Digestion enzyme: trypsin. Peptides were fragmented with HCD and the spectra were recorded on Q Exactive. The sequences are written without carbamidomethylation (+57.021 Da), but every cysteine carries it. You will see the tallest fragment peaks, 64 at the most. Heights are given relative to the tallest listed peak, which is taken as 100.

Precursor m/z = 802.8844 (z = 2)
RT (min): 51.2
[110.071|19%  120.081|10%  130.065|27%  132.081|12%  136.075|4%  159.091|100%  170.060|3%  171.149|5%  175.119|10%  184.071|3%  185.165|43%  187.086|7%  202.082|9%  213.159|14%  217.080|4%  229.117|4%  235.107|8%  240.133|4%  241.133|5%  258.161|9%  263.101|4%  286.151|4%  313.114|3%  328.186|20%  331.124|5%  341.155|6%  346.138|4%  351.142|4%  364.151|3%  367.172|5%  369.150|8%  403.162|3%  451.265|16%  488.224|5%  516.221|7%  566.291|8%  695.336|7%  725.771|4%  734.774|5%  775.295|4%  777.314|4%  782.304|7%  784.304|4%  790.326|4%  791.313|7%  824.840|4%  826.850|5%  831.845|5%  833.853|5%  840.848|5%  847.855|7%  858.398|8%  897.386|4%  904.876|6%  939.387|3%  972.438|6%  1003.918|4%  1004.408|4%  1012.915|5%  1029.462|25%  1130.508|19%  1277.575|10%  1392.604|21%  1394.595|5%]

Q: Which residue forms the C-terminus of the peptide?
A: Arginine (R).

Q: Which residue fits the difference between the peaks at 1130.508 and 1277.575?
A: The residue mass of phenylalanine (F) is 147.068, which matches the gap of 147.067.

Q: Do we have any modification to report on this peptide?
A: The answer is no.

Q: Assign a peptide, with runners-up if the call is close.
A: {"VIDFTGNYEDYLR": "99%"}

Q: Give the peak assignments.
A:
  185.165 a2
  1029.462 y8
  1392.604 y11
  328.186 b3
  1130.508 y9
  451.265 y3
  213.159 b2
  120.081 immonium F
  1277.575 y10
  175.119 y1
  858.398 y6
  566.291 y4
  695.336 y5
  972.438 y7
  136.075 immonium Y
  346.138 int. DFT-18
  364.151 int. DFT

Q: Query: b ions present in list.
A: b2 and b3.

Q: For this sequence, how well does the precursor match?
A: The theoretical m/z is 802.8832, which gives an error of +1.5 ppm.

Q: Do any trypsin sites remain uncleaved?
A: There are none.

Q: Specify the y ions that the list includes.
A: y1, y3, y4, y5, y6, y7, y8, y9, y10 and y11.